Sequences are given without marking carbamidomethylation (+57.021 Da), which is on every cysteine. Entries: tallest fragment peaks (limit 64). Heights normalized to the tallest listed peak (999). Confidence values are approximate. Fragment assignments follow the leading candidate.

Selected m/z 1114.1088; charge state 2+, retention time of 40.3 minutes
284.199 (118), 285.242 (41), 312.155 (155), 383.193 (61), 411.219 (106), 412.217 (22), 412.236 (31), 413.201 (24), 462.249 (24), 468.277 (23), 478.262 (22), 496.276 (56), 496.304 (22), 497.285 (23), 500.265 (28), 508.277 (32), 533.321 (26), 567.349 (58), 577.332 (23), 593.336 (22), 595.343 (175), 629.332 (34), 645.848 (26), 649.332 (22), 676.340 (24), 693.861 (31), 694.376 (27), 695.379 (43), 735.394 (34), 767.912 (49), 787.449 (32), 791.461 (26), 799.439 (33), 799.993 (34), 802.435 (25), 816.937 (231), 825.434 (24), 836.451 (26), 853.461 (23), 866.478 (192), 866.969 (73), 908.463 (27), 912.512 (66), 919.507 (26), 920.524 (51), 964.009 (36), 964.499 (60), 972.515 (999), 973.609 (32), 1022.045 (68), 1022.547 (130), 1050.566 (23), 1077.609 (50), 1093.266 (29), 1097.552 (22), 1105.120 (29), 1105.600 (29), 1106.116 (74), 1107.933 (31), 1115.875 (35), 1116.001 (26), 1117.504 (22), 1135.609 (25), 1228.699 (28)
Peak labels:
- y3, 411.219
- y5, 629.332
- y7, 799.439
- y8, 912.512
- y16++, 816.937
- y17++, 866.478
- y19++, 972.515
- y20++, 1022.045
- b3, 284.199
- b5, 496.276
- b6, 595.343
- b8, 791.461
- b10, 919.507
- y12-H2O++, 645.848
- y19-NH3++, 964.009
- b5-H2O, 478.262
- b6-H2O, 577.332
- a5, 468.277
- a6, 567.349
- precursor-H2O++, 1105.120
- precursor-NH3++, 1105.600
- internal-VPD, 312.155
- internal-PDVPV, 508.277
- y20++ iso1, 1022.547
Leading candidate: AIVPDVPVGAHTASLGLAFYTK (confidence 90%)
Elemental formula: C104H163N25O29
Share of listed intensity explained: 67%
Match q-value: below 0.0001
Neutral mass: 2226.203 Da
Order taken from the database: A1-I2, P4-D5, P7-V8, G9-A10, H11-S14, G16-L17, A18-F19, Y20-K22

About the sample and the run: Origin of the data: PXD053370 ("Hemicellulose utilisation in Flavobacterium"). The sample was prepared from Flavobacterium sp. F52. Sample details: strain: DSM2064 (UW101); material: whole cells; medium: minimal A medium with xyloglucan. Digested with trypsin. The measurements were made on Orbitrap Fusion.